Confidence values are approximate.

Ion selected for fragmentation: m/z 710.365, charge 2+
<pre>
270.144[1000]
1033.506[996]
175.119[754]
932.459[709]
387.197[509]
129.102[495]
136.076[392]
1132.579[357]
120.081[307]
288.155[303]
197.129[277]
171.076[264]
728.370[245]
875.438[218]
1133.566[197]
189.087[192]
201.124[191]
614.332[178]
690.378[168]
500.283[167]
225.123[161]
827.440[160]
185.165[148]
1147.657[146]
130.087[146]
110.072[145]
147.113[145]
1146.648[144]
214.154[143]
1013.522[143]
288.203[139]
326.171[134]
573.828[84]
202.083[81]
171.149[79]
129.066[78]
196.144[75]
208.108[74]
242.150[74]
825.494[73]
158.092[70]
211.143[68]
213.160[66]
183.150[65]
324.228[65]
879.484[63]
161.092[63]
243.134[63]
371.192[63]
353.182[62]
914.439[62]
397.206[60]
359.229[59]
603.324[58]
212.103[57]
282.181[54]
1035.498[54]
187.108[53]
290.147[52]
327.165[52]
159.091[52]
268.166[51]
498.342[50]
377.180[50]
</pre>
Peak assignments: imm(F) (120.081), y1-NH3 (158.092), a2 (161.092), b2-H2O (171.076), y1 (175.119), LP-CO internal (183.150), SV internal (187.108), b2 (189.087), VT internal (201.124), LP internal (211.143), b3-H2O (270.144), b3 (288.155), y2 (290.147), LPD internal (326.171), y3 (387.197), y4 (500.283), y5 (614.332), y6 (728.370), y7 (875.438), y8 (932.459), y9 (1033.506), y10 (1132.579)
Candidate sequences: {"TSVVTGFNNLPDR": "99%"}
Protein match: N-acetyllactosaminide beta-1,3-N-acetylglucosaminyltransferase 2 (B3GNT2, Q9NY97) | Residues: 103-115 | Organism: Homo sapiens | Precursor neutral mass: 1418.715 Da | Order not shown by the fragments: T1-S2

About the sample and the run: The biological material was derived from Homo sapiens. Fragmented using HCD.